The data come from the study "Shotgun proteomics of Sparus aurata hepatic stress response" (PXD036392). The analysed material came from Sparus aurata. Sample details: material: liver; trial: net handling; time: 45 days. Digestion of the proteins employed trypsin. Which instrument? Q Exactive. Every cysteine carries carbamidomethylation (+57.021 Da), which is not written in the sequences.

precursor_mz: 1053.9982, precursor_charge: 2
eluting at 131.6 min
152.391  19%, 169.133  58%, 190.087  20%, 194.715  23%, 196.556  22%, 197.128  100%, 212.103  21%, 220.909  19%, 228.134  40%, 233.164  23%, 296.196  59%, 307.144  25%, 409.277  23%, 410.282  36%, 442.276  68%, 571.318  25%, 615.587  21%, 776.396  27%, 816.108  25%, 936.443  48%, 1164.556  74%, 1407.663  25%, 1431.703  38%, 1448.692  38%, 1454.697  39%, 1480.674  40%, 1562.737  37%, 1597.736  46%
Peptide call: GIGMWNGNILDYSDEPVAR
Confidence in the match: fairly confident, 90%
PTMs: none
Molecular formula: C92H139N25O30S
Monoisotopic mass: 2105.9840 Da
Mass error: -1.0 ppm
Share of listed intensity explained: 32%
Bond coverage: 7 of 18
Source protein: Di-N-acetylchitobiase (CTBS, A0A671YW26)
Precursor neutral mass: 2105.982 Da
Order not fixed by the main ion series: G1-G3, M4-W5, G7-I9, L10-D11, Y12-D14, P16-R19
Fragment matches: 228.134 -> b3; 442.276 -> y4; 571.318 -> y5; 936.443 -> y8; 1164.556 -> y10; 1448.692 -> y13; 1562.737 -> y14